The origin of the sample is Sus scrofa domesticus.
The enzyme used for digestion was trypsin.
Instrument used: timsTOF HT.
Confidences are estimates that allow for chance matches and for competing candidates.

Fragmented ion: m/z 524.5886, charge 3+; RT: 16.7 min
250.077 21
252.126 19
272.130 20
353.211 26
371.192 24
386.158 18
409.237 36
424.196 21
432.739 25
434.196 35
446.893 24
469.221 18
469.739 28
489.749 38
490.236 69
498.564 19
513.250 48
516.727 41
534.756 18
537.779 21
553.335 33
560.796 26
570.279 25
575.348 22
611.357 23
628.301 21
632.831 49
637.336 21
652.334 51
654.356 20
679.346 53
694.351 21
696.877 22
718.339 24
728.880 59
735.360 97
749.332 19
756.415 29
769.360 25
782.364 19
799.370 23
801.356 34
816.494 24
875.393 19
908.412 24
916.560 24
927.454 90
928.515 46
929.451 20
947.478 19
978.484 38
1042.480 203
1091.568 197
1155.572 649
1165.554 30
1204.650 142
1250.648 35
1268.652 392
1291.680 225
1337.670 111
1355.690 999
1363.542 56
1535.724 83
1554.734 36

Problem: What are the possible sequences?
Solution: DTSLLDKM[Oxidation]QDYVK, 99%

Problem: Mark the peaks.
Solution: y3 (409.237), y5 (652.334), y12-CH4SO(2+) (696.877), y12(2+) (728.880), y6 (799.370), y7 (927.454), y8-CH4SO (978.484), y8 (1042.480), y9-CH4SO (1091.568), y9 (1155.572), y10-CH4SO (1204.650), y10-H2O (1250.648), y10 (1268.652), y11-H2O (1337.670), y11 (1355.690)

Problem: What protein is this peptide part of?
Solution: Apolipoprotein C-III (APOC3, P27917), residues 25 to 37; it is shared, with other genes numbering 2.

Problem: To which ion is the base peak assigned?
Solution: Ion y11 is the peak at m/z 1355.690: the last 11 residues (SLLDKMQDYVK), charge 1+.

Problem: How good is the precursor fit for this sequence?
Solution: Expected m/z 524.5922; deviation -6.9 ppm.